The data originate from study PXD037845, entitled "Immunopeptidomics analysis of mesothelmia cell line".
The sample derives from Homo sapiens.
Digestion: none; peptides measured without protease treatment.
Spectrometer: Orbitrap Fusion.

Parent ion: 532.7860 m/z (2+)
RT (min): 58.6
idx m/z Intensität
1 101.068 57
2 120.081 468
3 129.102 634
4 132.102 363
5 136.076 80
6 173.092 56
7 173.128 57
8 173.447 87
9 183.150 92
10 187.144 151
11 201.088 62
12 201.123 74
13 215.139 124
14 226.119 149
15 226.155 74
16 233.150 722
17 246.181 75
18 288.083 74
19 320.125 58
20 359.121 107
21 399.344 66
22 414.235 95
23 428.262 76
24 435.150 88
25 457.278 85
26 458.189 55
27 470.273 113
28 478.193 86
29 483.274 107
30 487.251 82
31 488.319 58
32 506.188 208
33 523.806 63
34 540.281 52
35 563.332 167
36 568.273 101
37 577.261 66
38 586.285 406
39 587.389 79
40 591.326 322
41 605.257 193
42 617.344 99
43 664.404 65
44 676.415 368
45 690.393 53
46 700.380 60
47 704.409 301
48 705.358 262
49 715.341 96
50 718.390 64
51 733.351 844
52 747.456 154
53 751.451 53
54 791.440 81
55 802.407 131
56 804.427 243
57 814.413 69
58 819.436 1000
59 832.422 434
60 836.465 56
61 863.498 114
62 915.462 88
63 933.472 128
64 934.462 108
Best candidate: KVADGDFVTL, probability 99%
Modifications: none; Formula: C48H77N11O16; Precursor error: +2.3 ppm; Explained intensity: 43%; Bond coverage: 5 of 9; Protein: Cell adhesion molecule-related/down-regulated by oncogenes (CDON, Q4KMG0); Protein positions: 415-424; Protein's organism: Homo sapiens; Measured neutral mass: 1063.557 Da; Residues whose order the peaks leave open: K1-D4, G5-D6
Peak annotations: 120.081 (imm(F)) | 132.102 (y1) | 215.139 (y2-H2O) | 233.150 (y2) | 288.083 (internal DGD) | 320.125 (internal GDF) | 359.121 (internal ADGD) | 414.235 (b4) | 435.150 (internal DGDF) | 568.273 (b6-H2O) | 586.285 (b6) | 705.358 (a7) | 715.341 (b7-H2O) | 733.351 (b7) | 804.427 (a8) | 814.413 (b8-H2O) | 832.422 (b8) | 915.462 (b9-H2O) | 933.472 (b9)